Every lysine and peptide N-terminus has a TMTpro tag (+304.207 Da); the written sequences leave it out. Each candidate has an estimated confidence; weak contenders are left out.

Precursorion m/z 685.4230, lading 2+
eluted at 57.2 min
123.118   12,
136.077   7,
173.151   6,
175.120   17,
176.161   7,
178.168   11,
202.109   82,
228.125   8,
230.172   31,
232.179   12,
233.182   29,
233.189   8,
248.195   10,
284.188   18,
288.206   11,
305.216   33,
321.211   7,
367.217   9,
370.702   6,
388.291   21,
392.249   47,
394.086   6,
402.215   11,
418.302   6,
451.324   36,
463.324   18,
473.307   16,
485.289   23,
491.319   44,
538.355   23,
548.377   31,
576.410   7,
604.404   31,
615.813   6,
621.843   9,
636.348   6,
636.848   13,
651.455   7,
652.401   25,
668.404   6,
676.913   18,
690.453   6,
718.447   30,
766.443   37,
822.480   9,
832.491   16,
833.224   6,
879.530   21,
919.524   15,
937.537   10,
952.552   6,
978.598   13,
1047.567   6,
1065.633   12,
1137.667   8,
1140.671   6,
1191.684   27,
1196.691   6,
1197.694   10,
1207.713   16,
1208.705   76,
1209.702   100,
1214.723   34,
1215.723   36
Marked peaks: y1 +K (451.324); y2 +S (538.355); y3 +N (652.401); y4 +N (766.443); y5 +L (879.530); y6 +V (978.598); b1 +S (392.249); b2 +V (491.319); b3 +L (604.404); b4 +N (718.447); b5 +N (832.491); b6 +S (919.524); b2-H2O (473.307); a2 (463.324); a3 (576.410); a4 (690.453); parent-NH3++ (676.913); whole tag (305.216)
Possible identities:
- SVLNNSK	99%
Calculated mass: 1368.8222 Da
Precursor mass error: +6.7 ppm
Backbone bonds with an ion: 6 of 6

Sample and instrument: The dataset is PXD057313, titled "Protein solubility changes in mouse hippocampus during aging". The sample derives from Mus musculus. The sample: run type: fraction series; material: hippocampus; fraction: 9. Proteolysis was carried out with trypsin. Run on Orbitrap Exploris 480, fragmented with HCD.